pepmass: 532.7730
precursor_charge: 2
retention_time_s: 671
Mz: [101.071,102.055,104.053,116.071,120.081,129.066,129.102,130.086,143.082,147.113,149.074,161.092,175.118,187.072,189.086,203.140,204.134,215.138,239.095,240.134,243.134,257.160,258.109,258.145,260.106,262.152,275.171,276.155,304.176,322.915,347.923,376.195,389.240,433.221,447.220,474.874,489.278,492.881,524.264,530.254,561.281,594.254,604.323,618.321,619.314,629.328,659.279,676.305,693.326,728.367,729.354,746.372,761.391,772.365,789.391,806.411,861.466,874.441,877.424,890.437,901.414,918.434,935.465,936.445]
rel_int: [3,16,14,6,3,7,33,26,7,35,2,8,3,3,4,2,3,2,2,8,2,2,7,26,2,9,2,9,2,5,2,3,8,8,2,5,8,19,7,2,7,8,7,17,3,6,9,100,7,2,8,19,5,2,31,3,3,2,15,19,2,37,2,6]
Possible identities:
1. RFEQDLEK | 99%
PTMs: none; Calculated monoisotopic mass: 1063.5298 Da; Error: +1.5 ppm; Share of listed intensity explained: 63%; Bond coverage: 6 of 7; Protein match: Teichoic acid D-alanyltransferase (dltB, Q183T7); Residues: 161-168; Protein's organism: Clostridioides difficile; Precursor neutral mass: 1063.531 Da; Order not fixed by the main ion series: R1-F2
Peak labels:
101.071 Imm-Q
102.055 Imm-E
120.081 Imm-F
129.102 y1-H2O
130.086 y1-NH3
147.113 y1
215.138 internal LE-CO
243.134 internal LE
258.109 internal EQ
258.145 y2-H2O
276.155 y2
304.176 b2
389.240 y3
433.221 b3
524.264 p-NH3++
561.281 b4
659.279 b5-NH3
676.305 b5
761.391 a6
772.365 b6-NH3
789.391 b6
890.437 y7-H2O
901.414 b7-NH3
918.434 b7
Likely co-fragmented peptide: STMQELNSR/2 at m/z 533.25, with y1 175.118, b2 189.086, y2 262.152, y3 376.195, y4 489.278, y5 618.321, y7 877.424

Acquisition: Taxon: Clostridioides difficile 630. Sample details: strain: 630Δerm; genotype: wild type; material: cells; medium: brain heart infusion; treatment: none (control, before nisin); time: 0 min; extract: membrane fraction; method: Q Exactive, top10 DDA. Proteolysis: trypsin. Dissociation method: HCD.